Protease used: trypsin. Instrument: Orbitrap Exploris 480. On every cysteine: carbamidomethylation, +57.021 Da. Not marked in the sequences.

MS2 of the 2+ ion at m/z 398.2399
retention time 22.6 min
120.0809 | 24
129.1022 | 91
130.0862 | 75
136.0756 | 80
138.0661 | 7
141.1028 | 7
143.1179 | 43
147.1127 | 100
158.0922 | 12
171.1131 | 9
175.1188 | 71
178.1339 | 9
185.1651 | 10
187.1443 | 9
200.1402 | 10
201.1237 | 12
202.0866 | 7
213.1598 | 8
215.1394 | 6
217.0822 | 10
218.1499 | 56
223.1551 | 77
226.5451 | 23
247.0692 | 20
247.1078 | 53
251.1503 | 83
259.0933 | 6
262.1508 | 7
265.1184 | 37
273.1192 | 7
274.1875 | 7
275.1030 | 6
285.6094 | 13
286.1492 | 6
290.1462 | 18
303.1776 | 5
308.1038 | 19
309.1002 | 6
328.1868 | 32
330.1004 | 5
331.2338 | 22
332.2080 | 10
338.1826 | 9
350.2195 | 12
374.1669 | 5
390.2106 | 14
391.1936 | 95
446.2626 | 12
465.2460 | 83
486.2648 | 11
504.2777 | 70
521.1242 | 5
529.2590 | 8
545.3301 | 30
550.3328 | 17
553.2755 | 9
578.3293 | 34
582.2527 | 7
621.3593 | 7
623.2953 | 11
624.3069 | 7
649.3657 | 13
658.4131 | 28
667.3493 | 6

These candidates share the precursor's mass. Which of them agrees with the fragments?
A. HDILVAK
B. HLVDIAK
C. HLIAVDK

Answer: B, HLVDIAK. Count of matched b and y ions: 5 for A, 11 for B and 5 for C.

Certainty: 0.99
Peaks accounted for:
  147.11 y1
  218.15 y2
  331.23 y3
  446.26 y4
  545.33 y5
  658.41 y6
  251.15 b2
  350.22 b3
  465.25 b4
  578.33 b5
  649.37 b6
  129.10 y1-H2O
  130.09 y1-NH3
  200.14 y2-H2O
  201.12 y2-NH3
  332.21 b3-H2O
  223.16 a2
  550.33 a5
  185.17 int LV-CO
  213.16 int LV
  328.19 int LVD